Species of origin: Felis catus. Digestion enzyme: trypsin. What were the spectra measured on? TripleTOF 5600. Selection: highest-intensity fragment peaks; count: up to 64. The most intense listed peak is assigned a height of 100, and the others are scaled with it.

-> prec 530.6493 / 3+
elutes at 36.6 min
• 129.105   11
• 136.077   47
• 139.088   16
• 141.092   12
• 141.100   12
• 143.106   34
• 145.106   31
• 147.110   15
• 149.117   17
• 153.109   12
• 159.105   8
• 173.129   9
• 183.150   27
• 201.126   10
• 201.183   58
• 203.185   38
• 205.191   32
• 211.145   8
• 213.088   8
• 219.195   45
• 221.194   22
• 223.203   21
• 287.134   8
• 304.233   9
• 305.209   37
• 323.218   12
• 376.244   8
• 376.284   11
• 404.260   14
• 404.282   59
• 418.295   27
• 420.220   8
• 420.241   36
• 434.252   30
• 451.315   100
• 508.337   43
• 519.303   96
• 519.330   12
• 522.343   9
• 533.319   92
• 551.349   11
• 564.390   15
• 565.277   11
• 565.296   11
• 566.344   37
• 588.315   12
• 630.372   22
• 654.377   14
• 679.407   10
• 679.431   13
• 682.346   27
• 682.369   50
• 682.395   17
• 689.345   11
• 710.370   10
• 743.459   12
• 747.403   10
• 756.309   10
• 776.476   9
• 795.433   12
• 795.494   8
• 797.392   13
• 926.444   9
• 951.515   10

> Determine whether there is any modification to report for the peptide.
Yes, namely an iTRAQ 8-plex tag on the N-terminus and an iTRAQ 8-plex tag on K9.

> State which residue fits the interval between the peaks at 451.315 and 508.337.
For a gap of 57.022, the match is glycine (G), with residue mass 57.021.

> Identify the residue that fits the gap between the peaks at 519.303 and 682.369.
The observed gap, 163.066, agrees with the residue mass of tyrosine (Y), 163.063.

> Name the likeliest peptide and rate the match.
[iTRAQ8plex]-VDYLSSLGK[iTRAQ8plex] [firm, 99%]

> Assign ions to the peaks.
451.315 y1, 519.303 b2, 404.282 b1, 682.369 b3, 136.077 Y immonium, 508.337 y2, 305.209 tag ion, 654.377 a3, 376.284 a1, 951.515 b6-H2O, 795.494 y5

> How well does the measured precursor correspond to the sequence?
Using the theoretical m/z of 530.6501, one obtains an error of -1.6 ppm.

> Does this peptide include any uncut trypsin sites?
Zero missed sites.

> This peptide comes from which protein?
Flotillin (FLOT2, A0ABI8AMH0), residues 161 to 169.

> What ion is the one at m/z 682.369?
The signal at m/z 682.369 is annotated b3: the first 3 residues (VDY), charge 1+.